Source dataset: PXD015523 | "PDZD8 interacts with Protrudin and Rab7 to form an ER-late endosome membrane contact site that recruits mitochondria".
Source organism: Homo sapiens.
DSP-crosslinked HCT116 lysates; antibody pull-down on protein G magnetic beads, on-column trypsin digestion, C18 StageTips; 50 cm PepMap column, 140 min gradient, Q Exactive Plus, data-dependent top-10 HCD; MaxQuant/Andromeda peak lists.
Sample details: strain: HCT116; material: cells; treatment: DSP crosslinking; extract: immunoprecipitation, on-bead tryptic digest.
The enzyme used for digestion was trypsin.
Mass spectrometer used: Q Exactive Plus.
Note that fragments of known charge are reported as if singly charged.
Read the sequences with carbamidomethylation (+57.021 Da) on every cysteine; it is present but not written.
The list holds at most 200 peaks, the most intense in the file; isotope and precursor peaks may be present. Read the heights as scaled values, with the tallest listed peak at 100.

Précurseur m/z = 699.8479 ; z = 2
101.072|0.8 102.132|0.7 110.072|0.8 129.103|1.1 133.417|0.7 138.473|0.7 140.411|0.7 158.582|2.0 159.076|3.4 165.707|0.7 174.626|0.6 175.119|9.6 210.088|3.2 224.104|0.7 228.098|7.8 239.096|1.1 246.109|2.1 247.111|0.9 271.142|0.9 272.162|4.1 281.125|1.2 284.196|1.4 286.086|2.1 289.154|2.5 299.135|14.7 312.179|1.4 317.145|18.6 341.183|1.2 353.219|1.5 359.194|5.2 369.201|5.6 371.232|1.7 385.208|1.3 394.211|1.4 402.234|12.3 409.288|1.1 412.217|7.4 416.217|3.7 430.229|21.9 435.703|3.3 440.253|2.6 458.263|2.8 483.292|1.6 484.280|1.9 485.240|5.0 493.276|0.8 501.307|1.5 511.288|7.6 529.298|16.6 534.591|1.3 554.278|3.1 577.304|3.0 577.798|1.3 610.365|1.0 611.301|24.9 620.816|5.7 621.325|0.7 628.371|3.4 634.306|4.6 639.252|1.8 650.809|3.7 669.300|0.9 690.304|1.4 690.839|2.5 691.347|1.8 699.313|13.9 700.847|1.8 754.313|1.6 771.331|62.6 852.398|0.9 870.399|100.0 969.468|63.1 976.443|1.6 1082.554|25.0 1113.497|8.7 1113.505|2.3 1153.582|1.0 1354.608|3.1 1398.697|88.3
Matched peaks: Imm-Q (101.072), Imm-H (110.072), b2 (159.076), y1 (175.119), b3-H2O (228.098), b3 (246.109), b3 isotope (247.111), internal SAL (272.162), internal ALV (284.196), b4-H2O (299.135), y2 (312.179), b4 (317.145), internal SSAL (359.194), y3 (369.201), internal SALV (371.232), a5 (402.234), b5-H2O (412.217), b5 (430.229), y8 2+ (435.703), y9 2+ (485.240), a6 (501.307), b6-H2O (511.288), b6 (529.298), y5 (554.278), y11 2+ (577.304), y6 (611.301), y12 2+ (620.816), b7 (628.371), parent-H2O 2+ (690.839), parent-H2O 2+ isotope (691.347), y7 (771.331), y8 (870.399), y9 (969.468), y10 (1082.554), y11 (1153.582), parent (1398.697)
Proposed sequence: ASSALVVCGGQGHR (very high, 99%)
PTMs: only the fixed ones
Elemental formula: C56H95N21O19S
Theoretical neutral mass: 1397.6834 Da
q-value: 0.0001
Protein match: Rho guanine nucleotide exchange factor 10 (ARHGEF10, O15013)
Position in protein: 1328-1341
Taxon: Homo sapiens
Precursor neutral mass: 1397.681 Da